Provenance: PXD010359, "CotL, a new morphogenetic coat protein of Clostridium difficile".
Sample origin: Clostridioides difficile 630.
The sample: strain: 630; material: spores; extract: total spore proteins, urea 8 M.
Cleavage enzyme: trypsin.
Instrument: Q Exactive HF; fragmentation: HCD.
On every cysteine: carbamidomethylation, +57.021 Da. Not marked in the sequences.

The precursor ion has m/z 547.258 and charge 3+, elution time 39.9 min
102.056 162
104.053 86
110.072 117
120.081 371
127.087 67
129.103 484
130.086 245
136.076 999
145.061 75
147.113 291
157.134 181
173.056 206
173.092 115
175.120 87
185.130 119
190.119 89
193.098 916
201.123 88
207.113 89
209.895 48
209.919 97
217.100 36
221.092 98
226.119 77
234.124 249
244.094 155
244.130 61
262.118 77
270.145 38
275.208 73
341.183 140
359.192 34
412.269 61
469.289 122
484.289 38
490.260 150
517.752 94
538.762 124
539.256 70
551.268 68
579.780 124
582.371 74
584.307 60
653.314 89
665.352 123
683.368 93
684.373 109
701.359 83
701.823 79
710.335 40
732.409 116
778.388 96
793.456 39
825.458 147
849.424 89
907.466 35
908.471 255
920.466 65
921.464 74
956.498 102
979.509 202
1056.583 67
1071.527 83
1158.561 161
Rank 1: GYNFSDMNELGHKK [0.99]
Mods: none | Bond coverage: 11 of 13 | Protein's organism: Clostridioides difficile | Order not fixed by the main ion series: G1-Y2, N8-E9
Matched peaks: 136.076 immonium Y; 193.098 a2; 129.103 y1-18; 120.081 immonium F; 147.113 y1; 234.124 NF-28 internal; 130.086 y1-17; 102.056 immonium E; 1158.561 y10; 244.094 NE internal; 825.458 y7; 579.780 y10^2+; 469.289 y4; 110.072 immonium H; 956.498 y8; 221.092 b2; 653.314 y11^2+; 104.053 immonium M; 1071.527 y9; 701.823 y12-17^2+; 262.118 NF internal; 582.371 y5; 275.208 y2; 412.269 y3; 710.335 y12^2+